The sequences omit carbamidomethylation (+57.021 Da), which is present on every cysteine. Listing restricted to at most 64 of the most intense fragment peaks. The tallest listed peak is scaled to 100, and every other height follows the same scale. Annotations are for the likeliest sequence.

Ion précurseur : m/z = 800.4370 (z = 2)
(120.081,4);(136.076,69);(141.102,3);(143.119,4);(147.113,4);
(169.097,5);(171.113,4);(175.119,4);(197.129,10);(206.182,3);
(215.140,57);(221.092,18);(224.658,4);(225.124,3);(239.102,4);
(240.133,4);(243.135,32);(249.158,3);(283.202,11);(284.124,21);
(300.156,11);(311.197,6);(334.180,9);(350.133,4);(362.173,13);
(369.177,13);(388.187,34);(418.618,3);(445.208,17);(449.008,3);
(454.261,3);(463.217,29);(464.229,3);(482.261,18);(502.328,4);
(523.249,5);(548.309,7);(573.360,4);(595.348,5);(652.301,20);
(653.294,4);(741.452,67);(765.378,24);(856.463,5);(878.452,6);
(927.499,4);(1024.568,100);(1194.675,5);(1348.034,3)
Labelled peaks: 136.08 [immonium Y], 141.10 [internal PA-CO], 143.12 [internal GL-CO], 147.11 [y1], 169.10 [internal PA], 171.11 [internal GL], 215.14 [a2], 221.09 [internal YG], 225.12 [b2-H2O], 240.13 [internal PAA], 243.14 [b2], 284.12 [internal PAD], 369.18 [internal PAAE], 388.19 [b3-H2O], 445.21 [b4-H2O], 463.22 [b4], 482.26 [internal PAAEL], 502.33 [y4], 523.25 [internal PADPAA], 573.36 [y5], 595.35 [internal PAAELI], 741.45 [y7], 856.46 [y8], 927.50 [y9], 1024.57 [y10], 1194.68 [y12]
Putative IDs:
* EIYGLPADPAAELIK (high, 99%)
Formula: C74H118N16O23 | Calculated monoisotopic mass: 1598.8556 Da | Mass error: +2.4 ppm | Bonds covered: 10 of 14 | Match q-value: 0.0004 | From protein: Eukaryotic translation initiation factor 3 subunit B (PRT1, A0A8S9A3D2) | Taxon: Sordaria macrospora | Observed mass: 1598.859 Da | Residues whose order the peaks leave open: E1-I2, P9-A10, E12-I14

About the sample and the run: Sample organism: Sordaria macrospora. Conditions of this sample: genotype: wild type; medium: SWG medium. Peptides were produced with trypsin as the protease. Spectra from Q Exactive HF, fragmentation method HCD.